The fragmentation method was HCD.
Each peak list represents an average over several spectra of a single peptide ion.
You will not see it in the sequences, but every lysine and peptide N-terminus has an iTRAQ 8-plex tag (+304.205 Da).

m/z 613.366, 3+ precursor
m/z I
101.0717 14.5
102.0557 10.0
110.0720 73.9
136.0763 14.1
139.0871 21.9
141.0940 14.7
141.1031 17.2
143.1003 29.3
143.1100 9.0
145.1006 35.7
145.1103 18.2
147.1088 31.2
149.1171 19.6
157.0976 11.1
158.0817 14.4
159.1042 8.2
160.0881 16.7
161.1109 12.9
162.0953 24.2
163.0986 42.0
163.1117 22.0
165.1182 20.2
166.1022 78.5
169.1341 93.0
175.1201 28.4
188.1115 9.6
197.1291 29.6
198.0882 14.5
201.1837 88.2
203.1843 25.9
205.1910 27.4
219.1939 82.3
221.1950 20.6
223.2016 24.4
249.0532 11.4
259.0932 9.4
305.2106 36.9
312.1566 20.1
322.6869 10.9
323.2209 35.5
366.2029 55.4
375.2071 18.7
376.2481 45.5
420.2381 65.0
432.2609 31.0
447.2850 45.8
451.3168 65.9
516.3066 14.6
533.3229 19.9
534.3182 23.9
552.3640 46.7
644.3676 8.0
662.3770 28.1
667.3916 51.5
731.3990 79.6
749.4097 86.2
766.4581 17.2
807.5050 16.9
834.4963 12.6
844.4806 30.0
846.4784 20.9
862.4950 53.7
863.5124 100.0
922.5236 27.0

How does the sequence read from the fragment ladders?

Precursor neutral mass is 1837.076 Da (m/z 613.366, charge state 3+).

y ladder, starting at 19.018 for water plus a proton, read from the C-terminus:
y1 451.3168: +432.2990 = K(+304.21)
y2 552.3640: +101.0472 = T
y3 667.3916: +115.0276 = D
y4 766.4581: +99.0665 = V
y5 863.5124: +97.0543 = P
Remaining mass between the last y ion and MH+: 974.57 = residues not identified by this step

Reading the b ions from the N-terminus, with a proton (1.007) as the start:
b1 376.2481: +375.2408 = A with the terminal +304.21
b2 447.2850: +71.0369 = A
b3 534.3182: +87.0332 = S
b4 662.3770: +128.0588 = Q
b5 749.4097: +87.0327 = S
b6 862.4950: +113.0853 = L/I

Between the cleavages of b 862.4950 and y 863.5124, by the precursor mass: 113.08 = L/I

Matched peptide: AASQSIIPVDTK. Calculated mass: 1837.077 Da. The ladders do not distinguish L from I.

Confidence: 99%
What each peak is: 863.5124 [y5], 749.4097 [b5], 731.3990 [b5-H2O], 451.3168 [y1], 862.4950 [b6], 667.3916 [y3], 552.3640 [y2], 447.2850 [b2], 376.2481 [b1], 305.2106 [intact tag], 432.2609 [y5++], 844.4806 [b6-H2O], 662.3770 [b4], 534.3182 [b3], 846.4784 [y5-NH3], 312.1566 [int(PVD)], 766.4581 [y4], 516.3066 [b3-H2O], 101.0717 [imm Q], 834.4963 [a6], 644.3676 [b4-H2O]